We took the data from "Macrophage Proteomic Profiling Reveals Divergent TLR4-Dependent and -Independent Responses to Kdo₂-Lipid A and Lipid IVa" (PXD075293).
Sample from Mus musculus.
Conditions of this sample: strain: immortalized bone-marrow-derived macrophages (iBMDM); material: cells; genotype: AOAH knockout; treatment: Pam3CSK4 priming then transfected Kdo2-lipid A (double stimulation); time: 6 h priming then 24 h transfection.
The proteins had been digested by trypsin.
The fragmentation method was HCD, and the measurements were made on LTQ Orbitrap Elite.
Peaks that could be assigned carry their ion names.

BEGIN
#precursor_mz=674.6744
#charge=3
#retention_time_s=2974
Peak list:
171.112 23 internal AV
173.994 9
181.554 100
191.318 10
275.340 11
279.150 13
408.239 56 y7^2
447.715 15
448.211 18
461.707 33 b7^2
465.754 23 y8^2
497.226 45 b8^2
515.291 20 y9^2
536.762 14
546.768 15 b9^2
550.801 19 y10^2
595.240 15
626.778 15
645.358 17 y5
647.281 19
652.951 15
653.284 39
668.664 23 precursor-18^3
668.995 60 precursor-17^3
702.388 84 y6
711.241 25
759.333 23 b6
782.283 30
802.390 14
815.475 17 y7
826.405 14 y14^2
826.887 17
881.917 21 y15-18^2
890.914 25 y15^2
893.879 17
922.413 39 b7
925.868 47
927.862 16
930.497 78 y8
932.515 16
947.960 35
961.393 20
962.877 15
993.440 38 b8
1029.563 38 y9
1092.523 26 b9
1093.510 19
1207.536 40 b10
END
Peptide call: KLENC[Carbamidomethyl]NYAVDLGK[Carbamidomethyl]NQAK
Certainty: likely
Not ruled out: none found